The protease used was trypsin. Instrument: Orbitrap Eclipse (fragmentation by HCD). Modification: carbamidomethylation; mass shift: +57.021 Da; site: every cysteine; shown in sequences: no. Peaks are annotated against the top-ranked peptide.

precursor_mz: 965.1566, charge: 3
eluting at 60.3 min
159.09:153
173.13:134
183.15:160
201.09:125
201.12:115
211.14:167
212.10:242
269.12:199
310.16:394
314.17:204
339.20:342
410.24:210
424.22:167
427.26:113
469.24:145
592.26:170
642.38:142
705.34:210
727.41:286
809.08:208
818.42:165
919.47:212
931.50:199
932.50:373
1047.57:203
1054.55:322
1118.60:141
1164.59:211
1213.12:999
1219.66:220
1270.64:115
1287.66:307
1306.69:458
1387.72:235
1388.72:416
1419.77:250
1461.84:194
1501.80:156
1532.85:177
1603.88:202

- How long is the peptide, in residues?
  28 residues long.

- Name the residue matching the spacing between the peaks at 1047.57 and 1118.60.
  That is a gap of 71.03, so it matches alanine (A) (residue mass 71.04).

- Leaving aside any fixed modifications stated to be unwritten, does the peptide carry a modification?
  No modification to report.

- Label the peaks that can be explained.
  1213.12 [y23 2+], 1306.69 [y12], 1054.55 [y20 2+], 1419.77 [y13], 212.10 [int(PN)], 1219.66 [y11], 919.47 [y8], 1164.59 [y22 2+], 705.34 [y6], 1047.57 [y9], 1603.88 [y15], 269.12 [int(GPN)], 1532.85 [y14], 592.26 [y5], 818.42 [y7], 469.24 [b5], 1118.60 [y10], 173.13 [a2], 201.12 [b2]

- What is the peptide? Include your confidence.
  VTGPNPGYGSTCVALLSTAKTILNESDK
Match probability: 99%
Next best: none in contention

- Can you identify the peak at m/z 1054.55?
  The ion observed at m/z 1054.55 is y20 2+. It represents the last 20 residues (GSTCVALLSTAKTILNESDK), charge 2+.

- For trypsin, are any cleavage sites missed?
  1 skipped, after K20.

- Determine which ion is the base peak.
  The peak at m/z 1213.12 is y23 2+: the last 23 residues (PGYGSTCVALLSTAKTILNESDK), charge 2+.

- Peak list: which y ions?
  y5, y6, y7, y8, y9, y10, y11, y12, y13, y14, y15, y20, y22 and y23.